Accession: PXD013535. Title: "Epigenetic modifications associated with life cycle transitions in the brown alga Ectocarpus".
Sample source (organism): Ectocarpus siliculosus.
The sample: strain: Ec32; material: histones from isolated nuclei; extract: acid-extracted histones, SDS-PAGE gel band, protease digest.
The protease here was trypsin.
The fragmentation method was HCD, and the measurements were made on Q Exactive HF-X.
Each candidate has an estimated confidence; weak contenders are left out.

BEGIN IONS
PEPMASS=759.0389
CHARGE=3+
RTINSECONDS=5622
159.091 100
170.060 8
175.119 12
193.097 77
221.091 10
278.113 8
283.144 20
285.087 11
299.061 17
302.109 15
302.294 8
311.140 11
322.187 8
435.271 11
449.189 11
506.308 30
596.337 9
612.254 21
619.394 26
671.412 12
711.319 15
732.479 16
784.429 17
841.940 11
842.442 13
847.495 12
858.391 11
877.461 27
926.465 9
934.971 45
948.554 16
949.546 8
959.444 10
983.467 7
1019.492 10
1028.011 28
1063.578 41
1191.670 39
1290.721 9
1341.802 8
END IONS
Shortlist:
- GYWDADYNVKDTDILALFR (almost certain)
PTMs: none; Elemental formula: C105H151N25O32; Monoisotopic mass: 2274.0957 Da; Intensity explained: 74%; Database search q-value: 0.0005; From protein: Ribulose bisphosphate carboxylase large chain (rbcL, D1J7D6); Residues: 27-45; Organism: Ectocarpus siliculosus; Termini: one end was not made by the enzyme; Order taken from the database: G1-Y2, Y7-V9
Peaks accounted for: 159.091 = W immonium, 175.119 = y1, 193.097 = a2, 221.091 = b2, 278.113 = int(YN), 322.187 = y2, 435.271 = y3, 506.308 = y4, 596.337 = y10++, 619.394 = y5, 732.479 = y6, 784.429 = y13++, 841.940 = y14++, 842.442 = y14++ isotope, 847.495 = y7, 877.461 = y15++, 926.465 = y16-NH3++, 934.971 = y16++, 948.554 = y8, 1019.492 = y17-NH3++, 1028.011 = y17++, 1063.578 = y9, 1191.670 = y10